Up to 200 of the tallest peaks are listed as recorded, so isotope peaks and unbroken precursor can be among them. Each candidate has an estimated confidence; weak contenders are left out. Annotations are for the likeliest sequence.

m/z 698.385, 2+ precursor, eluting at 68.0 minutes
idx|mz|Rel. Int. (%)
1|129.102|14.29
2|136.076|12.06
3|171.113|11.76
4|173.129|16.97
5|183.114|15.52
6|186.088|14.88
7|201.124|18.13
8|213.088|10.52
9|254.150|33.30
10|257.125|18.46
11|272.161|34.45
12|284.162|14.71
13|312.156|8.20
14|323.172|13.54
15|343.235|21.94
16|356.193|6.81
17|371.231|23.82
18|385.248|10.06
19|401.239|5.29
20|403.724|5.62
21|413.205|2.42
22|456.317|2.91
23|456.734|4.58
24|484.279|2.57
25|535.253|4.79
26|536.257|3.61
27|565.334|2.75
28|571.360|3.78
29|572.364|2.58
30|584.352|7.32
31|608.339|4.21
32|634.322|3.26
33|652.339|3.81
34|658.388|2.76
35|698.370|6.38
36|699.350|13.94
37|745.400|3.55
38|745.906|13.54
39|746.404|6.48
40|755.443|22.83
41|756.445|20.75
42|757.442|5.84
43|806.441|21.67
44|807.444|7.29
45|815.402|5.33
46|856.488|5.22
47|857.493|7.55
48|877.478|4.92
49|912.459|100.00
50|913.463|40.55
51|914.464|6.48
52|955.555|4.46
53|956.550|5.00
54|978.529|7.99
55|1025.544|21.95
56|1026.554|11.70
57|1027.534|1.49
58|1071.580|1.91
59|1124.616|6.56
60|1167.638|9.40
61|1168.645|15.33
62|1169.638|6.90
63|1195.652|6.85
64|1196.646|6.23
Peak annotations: 652.339 = y5 | 815.402 = y6 +Y | 912.459 = y7 +P | 456.734 = y7++ | 1025.544 = y8 +I | 1124.616 = y9 +V | 1195.652 = y10 +A | 201.124 = b2 +VT | 272.161 = b3 +A | 371.231 = b4 +V | 183.114 = b2-H2O | 254.150 = b3-H2O | 173.129 = a2 | 343.235 = a4 | 171.113 = int AV | 385.248 = int TAVI | 136.076 = Imm-Y | 913.463 = y7 isotope | 914.464 = y7 2nd isotope | 1026.554 = y8 isotope | 1196.646 = y10 isotope
Candidate: VTAVIPYLNYSR
Probability correct: 0.99
Modifications: none | Calculated monoisotopic mass: 1394.7558 Da | Share of listed intensity explained: 54% | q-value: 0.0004 | Protein match: ribose-phosphate diphosphokinase (PF3D7_1327800, Q8IE40) | Taxon: Plasmodium falciparum
Probable second peptide in the scan: VTTVVTPPQPDVTPSPLSVR, 3+, precursor 697.39. Ions: 401.239 = b4 | 571.360 = y5 | 658.388 = y6 | 755.443 = y7 | 856.488 = y8 | 955.555 = y9 | 1167.638 = y11

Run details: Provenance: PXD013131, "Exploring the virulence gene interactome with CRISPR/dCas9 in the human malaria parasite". Taxonomy: Plasmodium falciparum 3D7. The sample: strain: 3D7. Protease for the digest: trypsin. These are HCD spectra acquired on Q Exactive HF-X.